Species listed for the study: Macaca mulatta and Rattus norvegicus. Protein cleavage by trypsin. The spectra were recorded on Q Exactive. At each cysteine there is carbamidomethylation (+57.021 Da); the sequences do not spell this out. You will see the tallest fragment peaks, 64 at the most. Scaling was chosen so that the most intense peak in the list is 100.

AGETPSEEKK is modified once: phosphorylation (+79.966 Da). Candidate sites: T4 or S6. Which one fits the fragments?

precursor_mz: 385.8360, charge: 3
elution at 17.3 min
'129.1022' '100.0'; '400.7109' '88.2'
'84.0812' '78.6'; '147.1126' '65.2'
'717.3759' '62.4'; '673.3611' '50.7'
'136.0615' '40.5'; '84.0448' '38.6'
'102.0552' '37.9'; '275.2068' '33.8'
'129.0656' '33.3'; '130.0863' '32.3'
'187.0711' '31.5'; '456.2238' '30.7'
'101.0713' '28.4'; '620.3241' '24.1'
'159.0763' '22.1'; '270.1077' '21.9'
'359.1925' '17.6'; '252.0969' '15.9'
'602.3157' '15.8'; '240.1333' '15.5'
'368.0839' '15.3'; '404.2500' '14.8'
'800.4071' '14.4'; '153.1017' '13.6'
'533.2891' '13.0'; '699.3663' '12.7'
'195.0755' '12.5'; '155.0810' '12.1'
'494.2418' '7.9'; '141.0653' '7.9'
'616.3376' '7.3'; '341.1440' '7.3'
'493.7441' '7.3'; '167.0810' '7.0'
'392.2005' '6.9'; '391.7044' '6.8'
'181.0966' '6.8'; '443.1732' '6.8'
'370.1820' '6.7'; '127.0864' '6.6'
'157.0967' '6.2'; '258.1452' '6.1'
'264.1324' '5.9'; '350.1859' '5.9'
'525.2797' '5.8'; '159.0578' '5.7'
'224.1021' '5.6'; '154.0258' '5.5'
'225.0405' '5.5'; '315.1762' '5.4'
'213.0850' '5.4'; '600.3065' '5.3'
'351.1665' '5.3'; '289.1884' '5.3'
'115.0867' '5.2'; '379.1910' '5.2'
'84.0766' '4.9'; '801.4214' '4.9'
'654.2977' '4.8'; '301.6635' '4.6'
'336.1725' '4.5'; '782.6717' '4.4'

The signal assigned to y6²⁺ at 359.1925, y5 at 620.3241 and y6 at 717.3759 is compatible with T4 and not with S6. The site is T4, that is, AGET[Phospho]PSEEKK.

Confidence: confident, 99%
Marked peaks:
- 84.0448: imm(E-H2O)
- 84.0812: imm(K-NH3)
- 101.0713: a2
- 102.0552: imm(E)
- 129.0656: b2
- 129.1022: y1-H2O
- 130.0863: y1-NH3
- 147.1126: y1
- 159.0763: internal GE-CO
- 187.0711: internal GE
- 258.1452: y4-H2O²⁺
- 275.2068: y2
- 301.6635: y5-H2O²⁺
- 341.1440: b4-H3PO4
- 350.1859: y6-H2O²⁺
- 359.1925: y6²⁺
- 368.0839: internal GET[Phospho]
- 400.7109: y7-H3PO4²⁺
- 404.2500: y3
- 443.1732: internal PSEE
- 493.7441: y9-H3PO4²⁺
- 494.2418: y9-H3PO4²⁺ iso1
- 533.2891: y4
- 602.3157: y5-H2O
- 620.3241: y5
- 699.3663: y6-H2O
- 717.3759: y6
- 800.4071: y7-H3PO4